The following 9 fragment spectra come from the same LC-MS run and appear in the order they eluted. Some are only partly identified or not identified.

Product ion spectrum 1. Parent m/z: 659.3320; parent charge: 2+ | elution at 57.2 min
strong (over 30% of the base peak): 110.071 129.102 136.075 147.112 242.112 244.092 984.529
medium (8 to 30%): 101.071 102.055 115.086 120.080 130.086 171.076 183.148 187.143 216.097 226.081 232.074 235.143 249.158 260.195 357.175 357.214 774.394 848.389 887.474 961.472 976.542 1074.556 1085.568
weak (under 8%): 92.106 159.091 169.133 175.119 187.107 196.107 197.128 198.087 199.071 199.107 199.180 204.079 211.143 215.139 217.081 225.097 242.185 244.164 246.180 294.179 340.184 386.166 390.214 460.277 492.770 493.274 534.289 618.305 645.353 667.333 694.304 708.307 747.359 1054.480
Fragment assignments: y1 at 147.112, y2 at 260.195, y4 at 460.277, y6 at 645.353, y7 at 774.394, y8 at 887.474, y9 at 984.529, y9++ at 492.770, y10 at 1085.568, b2 at 232.074, y1-H2O at 129.102, y1-NH3 at 130.086, y2-H2O at 242.185, y10-H2O++ at 534.289, a2 at 204.079, internal-PIE at 340.184, internal-IEN at 357.175, internal-ENAA at 386.166, imm(E) at 102.055, y9++ 13C at 493.274
Peptide call: AC[Carbamidomethyl]TPIENAAEIK picked at isotope +1
Match probability: 0.99

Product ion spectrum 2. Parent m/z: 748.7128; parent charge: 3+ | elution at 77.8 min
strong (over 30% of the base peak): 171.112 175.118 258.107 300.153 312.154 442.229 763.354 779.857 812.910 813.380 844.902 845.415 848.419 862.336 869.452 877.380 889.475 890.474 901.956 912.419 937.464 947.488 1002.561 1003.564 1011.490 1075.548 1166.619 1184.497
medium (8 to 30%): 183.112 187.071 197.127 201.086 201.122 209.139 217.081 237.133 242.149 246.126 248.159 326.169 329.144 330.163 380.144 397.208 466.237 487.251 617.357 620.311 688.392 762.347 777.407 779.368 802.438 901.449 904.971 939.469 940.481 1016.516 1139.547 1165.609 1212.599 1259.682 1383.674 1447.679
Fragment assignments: y1 at 175.118, y3 at 466.237, y7 at 912.419, y8 at 1011.490, y9 at 1139.547, y12 at 1447.679, y14++ at 844.902, y15++ at 901.449, b2 at 171.112, b3 at 300.153, b5 at 442.229, y5-CH4SO at 620.311, y7-CH4SO at 848.419, y8-CH4SO at 947.488, y9-CH4SO at 1075.548, y10-CH4SO at 1212.599, y12-CH4SO at 1383.674, y13-H2O++ at 779.368, y13-NH3++ at 779.857, y14-CH4SO++ at 812.910, y15-CH4SO++ at 869.452, b16-NH3++ at 845.415, internal-GEA at 258.107, internal-GEAA at 329.144, y15++ 13C at 901.956
Peptide call: LGEAALLQGNHQVVEM[Oxidation]AYQR picked at isotope +1
Match probability: 0.99

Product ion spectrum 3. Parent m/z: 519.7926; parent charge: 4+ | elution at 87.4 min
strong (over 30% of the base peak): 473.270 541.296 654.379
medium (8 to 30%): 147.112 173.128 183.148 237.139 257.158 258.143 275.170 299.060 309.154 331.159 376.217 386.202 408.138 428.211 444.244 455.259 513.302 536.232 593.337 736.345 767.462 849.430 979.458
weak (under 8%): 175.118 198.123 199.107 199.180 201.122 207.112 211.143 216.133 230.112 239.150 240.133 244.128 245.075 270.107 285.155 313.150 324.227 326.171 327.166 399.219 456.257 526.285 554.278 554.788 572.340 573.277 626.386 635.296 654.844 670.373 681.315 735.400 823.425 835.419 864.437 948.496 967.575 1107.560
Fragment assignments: y1 at 147.112, y2 at 275.170, y3 at 376.217, y4 at 473.270, y4++ at 237.139, y5 at 572.340, y6 at 735.400, y7 at 864.437, y9 at 1107.560, b2 at 216.133, b3 at 331.159, b4 at 428.211, b5 at 541.296, b6 at 654.379, b7 at 767.462, b9 at 967.575, b12++ at 670.373, y2-H2O at 257.158, y2-NH3 at 258.143, y4-H2O at 455.259, b2-H2O at 198.123, b2-NH3 at 199.107, b3-H2O at 313.150, a5 at 513.302, a6 at 626.386, internal-IS-CO at 173.128, internal-PI-CO at 183.148, internal-IS at 201.122, internal-PI at 211.143, internal-TQ at 230.112, internal-KD at 244.128, internal-DE at 245.075, internal-PTQ-H2O at 309.154, internal-PIL at 324.227, internal-DPI at 326.171, internal-PTQ at 327.166, internal-DEY at 408.138, internal-SLKD at 444.244, internal-KDEY at 536.232
Peptide call: KSDPILISLKDEYVPTQK picked at isotope +2
Match probability: 0.99

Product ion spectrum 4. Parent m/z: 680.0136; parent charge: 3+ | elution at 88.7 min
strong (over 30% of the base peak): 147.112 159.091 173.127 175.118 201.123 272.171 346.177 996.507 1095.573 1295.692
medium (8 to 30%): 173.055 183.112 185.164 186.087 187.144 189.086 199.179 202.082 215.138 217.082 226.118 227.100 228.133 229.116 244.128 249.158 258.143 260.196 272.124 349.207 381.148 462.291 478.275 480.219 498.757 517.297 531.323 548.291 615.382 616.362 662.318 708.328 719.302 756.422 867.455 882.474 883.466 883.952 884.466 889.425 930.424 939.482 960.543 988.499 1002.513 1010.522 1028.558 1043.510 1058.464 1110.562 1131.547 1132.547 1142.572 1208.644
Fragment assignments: y1 at 147.112, y2 at 260.196, y4 at 517.297, y5 at 616.362, y7 at 882.474, y8 at 939.482, y9 at 996.507, y9++ at 498.757, y10 at 1095.573, y10++ at 548.291, y12 at 1295.692, b2 at 173.055, b3 at 272.124, b18++ at 889.425, a3 at 244.128, internal-GGHE at 381.148
Peptide call: DGVGDGQLSIVGGHEVEQLK picked at isotope +1
Match probability: 0.98

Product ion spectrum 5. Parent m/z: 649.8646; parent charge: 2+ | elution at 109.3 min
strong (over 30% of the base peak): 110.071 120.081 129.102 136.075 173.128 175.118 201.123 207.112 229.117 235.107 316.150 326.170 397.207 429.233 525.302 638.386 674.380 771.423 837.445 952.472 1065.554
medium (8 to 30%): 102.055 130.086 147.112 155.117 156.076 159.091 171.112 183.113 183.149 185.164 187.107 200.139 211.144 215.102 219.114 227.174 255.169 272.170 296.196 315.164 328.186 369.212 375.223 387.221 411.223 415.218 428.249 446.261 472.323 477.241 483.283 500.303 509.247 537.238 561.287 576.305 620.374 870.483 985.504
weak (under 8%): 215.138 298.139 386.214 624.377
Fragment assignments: y3 at 375.223, y4 at 446.261, y5 at 561.287, y7 at 771.423, y7++ at 386.214, y8 at 870.483, b2 at 201.123, b4 at 429.233, y2-H2O at 229.117, y4-H2O at 428.249, b2-H2O at 183.113, b3-H2O at 296.196, b4-H2O at 411.223, a2 at 173.128, internal-SLD-H2O at 298.139, internal-DAK at 315.164, internal-SLD at 316.150, internal-PLD at 326.170, internal-LDV at 328.186, internal-PLDA at 397.207, internal-SLDV at 415.218, internal-PLDAK at 525.302, internal-PLDAKI at 638.386
Peptide call: LSLDVPLDAKID
Match probability: 0.99

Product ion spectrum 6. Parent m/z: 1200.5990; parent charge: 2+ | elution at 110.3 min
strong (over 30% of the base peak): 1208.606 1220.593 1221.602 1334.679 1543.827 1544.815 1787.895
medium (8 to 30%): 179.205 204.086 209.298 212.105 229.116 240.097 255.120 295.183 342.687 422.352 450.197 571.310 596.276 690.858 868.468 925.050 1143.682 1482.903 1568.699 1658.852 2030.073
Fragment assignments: y11 at 1221.602, y12 at 1334.679, y14 at 1544.815, y15 at 1658.852, y16 at 1787.895, b2-H2O at 240.097, b5-NH3 at 596.276
Peptide call: EQLNQENPLLSTVEQ[Deamidated]EETVAK
Match probability: 0.70
Other contenders: other, probability 0.30

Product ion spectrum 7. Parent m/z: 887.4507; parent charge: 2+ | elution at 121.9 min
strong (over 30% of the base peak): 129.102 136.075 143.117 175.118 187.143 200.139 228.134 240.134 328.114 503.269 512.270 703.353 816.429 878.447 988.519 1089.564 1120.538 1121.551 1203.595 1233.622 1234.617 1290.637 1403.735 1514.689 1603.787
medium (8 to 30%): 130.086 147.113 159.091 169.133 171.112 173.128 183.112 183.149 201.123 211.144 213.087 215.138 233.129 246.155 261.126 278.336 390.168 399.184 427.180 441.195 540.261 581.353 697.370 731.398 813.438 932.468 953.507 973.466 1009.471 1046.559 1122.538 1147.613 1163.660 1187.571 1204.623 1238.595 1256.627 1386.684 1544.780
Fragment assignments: y1 at 175.118, y2 at 246.155, y7 at 813.438, y8 at 973.466, y9 at 1120.538, y10 at 1233.622, b2 at 211.144, b4 at 441.195, b5 at 540.261, a2 at 183.149, a5 at 512.270, p-NH3++ at 878.447, y9 13C at 1121.551, y10 13C at 1234.617
Peptide call: LPDDVLFC[Carbamidomethyl]EEPLVAR picked at isotope +1
Match probability: 0.99

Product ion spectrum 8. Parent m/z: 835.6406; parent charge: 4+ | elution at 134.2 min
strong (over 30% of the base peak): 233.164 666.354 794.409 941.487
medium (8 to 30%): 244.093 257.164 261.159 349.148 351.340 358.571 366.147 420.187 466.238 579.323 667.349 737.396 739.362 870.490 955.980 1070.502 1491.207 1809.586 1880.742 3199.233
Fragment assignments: y3 at 466.238, y4 at 579.323, y5 at 666.354, y6 at 737.396, y7 at 794.409, y8 at 941.487, b3 at 349.148, b4 at 420.187, internal-DGA at 244.093
Peptide call: SNFAVGYSTGDFTLHTNVNDGAEFGASIYQR picked at isotope +1
Match probability: 0.85
Other contenders: other, probability 0.15

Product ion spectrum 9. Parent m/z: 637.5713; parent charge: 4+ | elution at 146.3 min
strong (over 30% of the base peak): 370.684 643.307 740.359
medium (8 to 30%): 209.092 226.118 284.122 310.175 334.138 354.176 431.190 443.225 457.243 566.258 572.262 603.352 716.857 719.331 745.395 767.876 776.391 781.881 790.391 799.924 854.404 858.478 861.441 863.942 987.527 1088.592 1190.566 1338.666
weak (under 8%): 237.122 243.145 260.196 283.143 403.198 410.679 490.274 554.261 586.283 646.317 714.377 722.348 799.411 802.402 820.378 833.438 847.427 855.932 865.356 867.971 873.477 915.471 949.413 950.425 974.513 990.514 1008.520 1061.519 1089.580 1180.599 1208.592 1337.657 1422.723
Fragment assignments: y2 at 310.175, y3 at 457.243, y4 at 586.283, y5 at 643.307, y6 at 740.359, y6++ at 370.684, y7 at 854.404, y13++ at 799.411, y14++ at 863.942, b2 at 243.145, b4 at 443.225, b5 at 572.262, b6 at 719.331, b7 at 820.378, b8 at 949.413, b12++ at 716.857, b13++ at 790.391, y6-H2O at 722.348, b2-NH3 at 226.118, b3-H2O at 354.176, b5-H2O at 554.261, b13-NH3++ at 781.881, internal-PGE at 284.122, internal-GEF at 334.138, internal-PGEF at 431.190
Peptide call: NKEAEFTELVRDFLNPGEFYK picked at isotope +1
Match probability: 0.99

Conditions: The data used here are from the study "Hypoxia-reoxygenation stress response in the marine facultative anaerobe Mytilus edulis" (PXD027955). organism=Mytilus edulis. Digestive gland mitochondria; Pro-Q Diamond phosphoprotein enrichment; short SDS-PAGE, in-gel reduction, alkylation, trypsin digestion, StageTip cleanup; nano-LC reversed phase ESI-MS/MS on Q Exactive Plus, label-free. Experimental condition: material: digestive gland mitochondria; extract: phosphoprotein enrichment; treatment: hypoxia-reoxygenation (10 min anoxia, 15 min reoxygenation). The digesting enzyme was trypsin.